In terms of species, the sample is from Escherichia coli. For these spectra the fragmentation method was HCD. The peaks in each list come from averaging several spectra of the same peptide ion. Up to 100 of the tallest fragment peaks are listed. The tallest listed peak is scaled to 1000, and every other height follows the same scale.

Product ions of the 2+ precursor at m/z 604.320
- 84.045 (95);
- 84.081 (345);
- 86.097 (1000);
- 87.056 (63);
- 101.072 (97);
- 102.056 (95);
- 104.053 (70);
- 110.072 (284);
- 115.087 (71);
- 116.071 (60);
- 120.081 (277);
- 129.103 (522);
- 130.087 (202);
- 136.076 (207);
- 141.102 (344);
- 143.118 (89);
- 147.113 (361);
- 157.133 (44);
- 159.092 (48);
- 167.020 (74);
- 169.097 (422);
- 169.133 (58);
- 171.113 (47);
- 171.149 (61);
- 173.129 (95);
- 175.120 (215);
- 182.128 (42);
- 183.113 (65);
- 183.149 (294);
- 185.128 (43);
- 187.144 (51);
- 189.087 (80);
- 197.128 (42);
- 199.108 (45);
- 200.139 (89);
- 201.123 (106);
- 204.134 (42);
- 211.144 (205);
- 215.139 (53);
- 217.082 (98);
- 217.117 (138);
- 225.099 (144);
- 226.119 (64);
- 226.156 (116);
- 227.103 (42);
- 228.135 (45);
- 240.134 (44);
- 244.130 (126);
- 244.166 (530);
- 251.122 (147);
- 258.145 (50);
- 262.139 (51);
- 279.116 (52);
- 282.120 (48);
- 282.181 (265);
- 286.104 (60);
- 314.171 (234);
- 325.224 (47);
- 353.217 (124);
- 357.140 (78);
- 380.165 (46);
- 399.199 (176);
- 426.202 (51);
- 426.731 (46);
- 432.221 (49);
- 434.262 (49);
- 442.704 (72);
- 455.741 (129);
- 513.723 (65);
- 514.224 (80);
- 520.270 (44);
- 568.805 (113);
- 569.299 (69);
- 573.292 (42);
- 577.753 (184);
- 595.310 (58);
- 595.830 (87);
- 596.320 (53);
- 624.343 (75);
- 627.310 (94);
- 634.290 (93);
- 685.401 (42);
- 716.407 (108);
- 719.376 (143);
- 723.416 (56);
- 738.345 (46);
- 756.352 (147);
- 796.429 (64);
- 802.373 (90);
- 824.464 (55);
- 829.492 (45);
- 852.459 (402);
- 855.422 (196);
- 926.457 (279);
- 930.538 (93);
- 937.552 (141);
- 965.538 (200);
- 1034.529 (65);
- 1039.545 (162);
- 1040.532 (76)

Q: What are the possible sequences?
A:
#1 APLAVELDHDK 99%

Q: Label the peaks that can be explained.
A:
86.097: imm. L/I
129.103: y1-H2O
169.097: b2
147.113: y1
84.081: imm. K-NH3
141.102: a2
110.072: imm. H
926.457: y8
282.181: b3
130.087: y1-NH3
855.422: y7
399.199: y3
1039.545: y9
756.352: y6
244.130: y2-H2O
353.217: b4
568.805: y10++
84.045: imm. E-H2O
102.056: imm. E
627.310: y5
514.224: y4
1040.532: y9 13C
569.299: y10++ 13C
595.310: prec-H2O++
262.139: y2
325.224: a4
738.345: y6-H2O
520.270: y9++

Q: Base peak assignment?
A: What appears at m/z 86.097 is imm. L/I, namely the immonium ion of leucine or isoleucine.

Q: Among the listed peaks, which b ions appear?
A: b2, b3 and b4.

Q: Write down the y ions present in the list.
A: y1, y2, y3, y4, y5, y6, y7, y8, y9 and y10.

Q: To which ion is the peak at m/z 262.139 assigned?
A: m/z: 262.139 | Ion: y2 | Description: the last 2 residues (DK), charge 1+